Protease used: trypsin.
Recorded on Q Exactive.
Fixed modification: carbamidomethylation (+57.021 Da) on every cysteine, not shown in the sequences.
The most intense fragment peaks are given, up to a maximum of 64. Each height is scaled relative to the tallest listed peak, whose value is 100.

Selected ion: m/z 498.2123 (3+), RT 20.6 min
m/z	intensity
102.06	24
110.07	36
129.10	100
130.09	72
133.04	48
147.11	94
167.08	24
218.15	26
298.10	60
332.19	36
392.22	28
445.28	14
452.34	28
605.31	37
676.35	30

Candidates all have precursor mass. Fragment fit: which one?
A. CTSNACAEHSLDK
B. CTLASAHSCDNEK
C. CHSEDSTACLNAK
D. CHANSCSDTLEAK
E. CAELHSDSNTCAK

It's C: CHSEDSTACLNAK. Totals of matched b and y ions: 1 for A, 1 for B, 7 for C, 4 for D and 2 for E.

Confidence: 99%
Peak identities:
  129.10 y1-H2O
  147.11 y1
  130.09 y1-NH3
  298.10 b2
  133.04 a1
  605.31 y5
  110.07 imm(H)
  332.19 y3
  676.35 y6
  218.15 y2
  102.06 imm(E)
  445.28 y4